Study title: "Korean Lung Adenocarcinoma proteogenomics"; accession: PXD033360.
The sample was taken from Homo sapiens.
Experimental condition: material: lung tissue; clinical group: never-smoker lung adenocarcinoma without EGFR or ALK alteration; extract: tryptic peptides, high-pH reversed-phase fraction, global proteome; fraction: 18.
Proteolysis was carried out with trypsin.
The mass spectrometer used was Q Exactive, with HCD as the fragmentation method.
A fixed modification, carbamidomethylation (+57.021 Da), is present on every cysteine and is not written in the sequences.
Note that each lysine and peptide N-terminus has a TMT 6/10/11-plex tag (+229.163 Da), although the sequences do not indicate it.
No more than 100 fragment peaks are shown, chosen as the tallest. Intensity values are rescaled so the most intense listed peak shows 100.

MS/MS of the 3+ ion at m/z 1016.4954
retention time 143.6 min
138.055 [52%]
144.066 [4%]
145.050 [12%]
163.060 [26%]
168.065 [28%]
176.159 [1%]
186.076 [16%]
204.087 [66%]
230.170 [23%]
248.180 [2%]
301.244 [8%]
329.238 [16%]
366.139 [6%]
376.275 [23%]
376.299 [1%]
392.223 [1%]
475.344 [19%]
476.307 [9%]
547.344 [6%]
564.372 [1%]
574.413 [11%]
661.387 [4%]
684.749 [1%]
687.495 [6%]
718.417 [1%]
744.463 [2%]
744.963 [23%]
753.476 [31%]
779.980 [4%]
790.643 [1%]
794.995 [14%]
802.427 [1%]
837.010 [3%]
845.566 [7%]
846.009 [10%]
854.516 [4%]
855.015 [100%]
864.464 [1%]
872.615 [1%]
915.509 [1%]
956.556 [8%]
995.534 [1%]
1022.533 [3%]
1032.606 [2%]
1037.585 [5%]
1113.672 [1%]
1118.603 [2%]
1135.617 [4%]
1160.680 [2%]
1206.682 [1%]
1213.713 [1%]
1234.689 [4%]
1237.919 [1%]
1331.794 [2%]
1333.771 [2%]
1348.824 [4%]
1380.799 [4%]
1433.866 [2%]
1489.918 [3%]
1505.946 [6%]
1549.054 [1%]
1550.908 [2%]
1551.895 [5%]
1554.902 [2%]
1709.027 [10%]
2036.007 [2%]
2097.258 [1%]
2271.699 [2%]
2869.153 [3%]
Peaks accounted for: 138.055: HexNAc fragment, 144.066: HexNAc fragment, 168.065: HexNAc-2H2O, 186.076: HexNAc-H2O, 204.087: HexNAc, 230.170: cleaved tag, 301.244: a1, 329.238: b1, 366.139: HexHexNAc, 376.275: y1, 475.344: y2, 476.307: b2, 547.344: b3, 574.413: y3, 661.387: b4, 687.495: y4, 753.476: Y0++, 802.427: b6-NH3, 845.566: y6, 855.015: Y1++, 915.509: b7-NH3, 956.556: Y2++, 1037.585: Y3++, 1118.603: Y4++, 1160.680: y9-NH3, 1505.946: Y0, 1709.027: Y1
Possible identities:
#1 VFAN[+1540.5285]GTLVVK selected as M+1 [fairly confident, 90%]
Molecular formula: C123[13C]8H218N16[15N]2O62; Calculated mass: 3045.4668 Da; Bond coverage: 8 of 9; Order not fixed by the main ion series: G5-T6